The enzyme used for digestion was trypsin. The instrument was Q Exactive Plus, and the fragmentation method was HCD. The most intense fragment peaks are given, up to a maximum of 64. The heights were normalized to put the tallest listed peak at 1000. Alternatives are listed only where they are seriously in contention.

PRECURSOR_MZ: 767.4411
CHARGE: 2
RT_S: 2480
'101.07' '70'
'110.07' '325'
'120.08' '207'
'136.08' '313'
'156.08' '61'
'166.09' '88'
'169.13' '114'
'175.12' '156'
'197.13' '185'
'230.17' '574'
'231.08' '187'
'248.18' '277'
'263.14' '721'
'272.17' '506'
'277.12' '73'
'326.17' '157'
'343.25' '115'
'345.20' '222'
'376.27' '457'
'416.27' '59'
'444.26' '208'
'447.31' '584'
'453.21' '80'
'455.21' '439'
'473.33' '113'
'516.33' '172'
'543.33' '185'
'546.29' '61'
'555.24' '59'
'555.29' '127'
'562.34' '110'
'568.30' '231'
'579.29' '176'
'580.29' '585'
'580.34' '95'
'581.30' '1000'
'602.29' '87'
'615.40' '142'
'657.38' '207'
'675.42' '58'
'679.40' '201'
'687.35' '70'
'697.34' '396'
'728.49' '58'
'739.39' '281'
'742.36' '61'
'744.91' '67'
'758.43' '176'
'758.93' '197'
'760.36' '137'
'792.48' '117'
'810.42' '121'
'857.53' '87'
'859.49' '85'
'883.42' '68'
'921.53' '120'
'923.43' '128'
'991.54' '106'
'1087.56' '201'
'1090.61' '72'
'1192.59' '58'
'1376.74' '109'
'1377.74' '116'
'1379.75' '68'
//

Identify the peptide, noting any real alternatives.
* [TMT6plex]-DVVNW[Oxidation]LDAK[TMT6plex] - 0.90

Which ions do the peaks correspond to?
230.17 is intact tag, 345.20 is b1, 376.27 is y1, 416.27 is a2, 444.26 is b2, 447.31 is y2, 543.33 is b3, 562.34 is y3, 657.38 is b4, 675.42 is y4, 758.43 is parent-H2O++, 758.93 is parent-NH3++, 859.49 is y5-H2O, 991.54 is y6, 1087.56 is b7, 1090.61 is y7

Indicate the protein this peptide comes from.
Phosphate acetyltransferase (E8L03_10970, A0ABX6NIH9), residues 219 to 227 (shared; other genes: 1).

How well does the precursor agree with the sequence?
Using the theoretical m/z of 767.4375, one obtains an error of +4.7 ppm.

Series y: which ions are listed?
y1, y2, y3, y4, y6 and y7.

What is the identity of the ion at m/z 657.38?
Assignment for m/z 657.38: b4, i.e. the first 4 residues (DVVN), charge 1+.